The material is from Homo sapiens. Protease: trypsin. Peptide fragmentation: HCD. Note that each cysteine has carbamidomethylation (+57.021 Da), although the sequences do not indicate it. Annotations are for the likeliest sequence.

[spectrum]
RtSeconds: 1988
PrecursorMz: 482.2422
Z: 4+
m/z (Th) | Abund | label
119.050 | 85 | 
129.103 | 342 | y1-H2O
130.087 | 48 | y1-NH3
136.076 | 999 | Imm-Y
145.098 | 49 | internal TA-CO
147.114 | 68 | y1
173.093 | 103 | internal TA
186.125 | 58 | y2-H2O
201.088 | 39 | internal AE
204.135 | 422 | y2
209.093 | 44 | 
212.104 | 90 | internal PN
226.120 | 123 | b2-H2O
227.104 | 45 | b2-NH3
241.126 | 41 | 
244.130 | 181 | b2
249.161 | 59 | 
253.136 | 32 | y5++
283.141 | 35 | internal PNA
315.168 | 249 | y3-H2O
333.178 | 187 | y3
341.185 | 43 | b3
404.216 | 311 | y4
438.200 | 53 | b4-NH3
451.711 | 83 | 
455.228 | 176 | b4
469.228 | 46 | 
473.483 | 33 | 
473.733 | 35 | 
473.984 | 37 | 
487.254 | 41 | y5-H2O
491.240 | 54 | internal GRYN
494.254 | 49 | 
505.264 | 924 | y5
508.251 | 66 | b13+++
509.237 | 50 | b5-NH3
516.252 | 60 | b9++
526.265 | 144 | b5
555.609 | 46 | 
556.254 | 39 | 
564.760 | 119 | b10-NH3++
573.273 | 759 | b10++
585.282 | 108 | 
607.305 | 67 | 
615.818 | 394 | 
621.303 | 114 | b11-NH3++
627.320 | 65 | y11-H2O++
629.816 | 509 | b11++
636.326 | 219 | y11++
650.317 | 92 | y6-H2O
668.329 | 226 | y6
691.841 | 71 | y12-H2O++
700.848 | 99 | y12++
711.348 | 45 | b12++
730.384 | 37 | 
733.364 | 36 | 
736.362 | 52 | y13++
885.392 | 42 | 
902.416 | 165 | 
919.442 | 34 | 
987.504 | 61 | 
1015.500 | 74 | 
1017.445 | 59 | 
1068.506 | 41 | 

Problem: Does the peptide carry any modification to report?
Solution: None to report.

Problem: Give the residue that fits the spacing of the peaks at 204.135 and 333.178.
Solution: Observed 129.043, residue mass 129.043, matched to glutamate (E).

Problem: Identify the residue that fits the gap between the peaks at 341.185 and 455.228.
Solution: Measured gap 114.043 versus residue mass 114.043: a match to asparagine (N).

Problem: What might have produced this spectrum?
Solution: {"KDPNAEGRYNLYTAEGK": "99%"}

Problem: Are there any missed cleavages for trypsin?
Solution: 2: after K1 and R8.

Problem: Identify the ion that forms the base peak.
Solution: That's Imm-Y at m/z 136.076, in other words the immonium ion of tyrosine.

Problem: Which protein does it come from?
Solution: Activating signal cointegrator 1 complex subunit 1 (ASCC1, Q8N9N2), residues 315 to 331.